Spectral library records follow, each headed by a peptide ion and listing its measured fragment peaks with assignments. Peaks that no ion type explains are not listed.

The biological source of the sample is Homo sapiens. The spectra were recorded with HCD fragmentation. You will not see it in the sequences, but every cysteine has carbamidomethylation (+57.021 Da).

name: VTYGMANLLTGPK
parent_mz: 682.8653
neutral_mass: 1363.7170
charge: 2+
# mz,rel_int,Ion
104.053,20.0,imm M
129.102,18.9,y1-H2O+
136.075,100.0,imm Y
147.113,3.2,y1+
173.128,59.6,a2+
183.112,12.4,b2-H2O+
193.098,2.9,internal YG-CO
201.123,36.6,b2+
221.092,12.0,internal YG
228.131,3.1,internal NL
237.123,24.9,internal TY-CO
244.166,7.1,y2+
265.117,7.6,internal TY
299.171,2.8,internal ANL
301.186,15.0,y3+
322.141,12.7,internal TYG
346.174,7.0,b3-H2O+
402.234,25.0,y4+
515.318,22.4,y5+
628.400,9.7,y6+
742.449,25.1,y7+
813.482,55.7,y8+
944.520,28.1,y9+
983.532,3.3,y10-H2O+
1001.542,94.6,y10+
1164.606,64.5,y11+
P(correct): 0.99